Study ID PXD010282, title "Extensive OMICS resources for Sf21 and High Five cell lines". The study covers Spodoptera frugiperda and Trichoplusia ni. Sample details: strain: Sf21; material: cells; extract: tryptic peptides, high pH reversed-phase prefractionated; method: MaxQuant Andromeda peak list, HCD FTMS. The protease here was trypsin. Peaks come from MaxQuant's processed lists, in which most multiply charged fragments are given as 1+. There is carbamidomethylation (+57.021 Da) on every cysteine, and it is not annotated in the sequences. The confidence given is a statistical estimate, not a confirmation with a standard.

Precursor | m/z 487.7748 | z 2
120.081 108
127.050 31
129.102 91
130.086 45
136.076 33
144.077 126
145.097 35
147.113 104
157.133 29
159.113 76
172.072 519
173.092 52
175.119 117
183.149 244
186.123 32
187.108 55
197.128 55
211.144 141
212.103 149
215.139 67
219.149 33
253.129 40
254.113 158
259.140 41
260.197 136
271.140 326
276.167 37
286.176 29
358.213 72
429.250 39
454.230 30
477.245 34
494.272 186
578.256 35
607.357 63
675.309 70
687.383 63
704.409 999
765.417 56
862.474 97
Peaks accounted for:
- y1 +R, 175.119
- y2 +T, 276.167
- y4 +FA, 494.272
- y5 +I, 607.357
- y6 +P, 704.409
- b2 +NG, 172.072
- b3 +V, 271.140
- y2-NH3, 259.140
- y4-NH3, 477.245
- y6-NH3, 687.383
- b3-H2O, 253.129
- b3-NH3, 254.113
- a2, 144.077
- AT-CO internal, 145.097
- AT internal, 173.092
- PI-CO internal, 183.149
- VP internal, 197.128
- PI internal, 211.144
- PIF internal, 358.213
- PIFA internal, 429.250
- F immonium, 120.081
Possible sequences: {"NGVPIFATR": "very strong, 99%"}
Theoretical neutral mass: 973.5345 Da
Bond coverage: 6 of 8
Protein's organism: Spodoptera frugiperda
Order taken from the database: N1-G2, F6-A7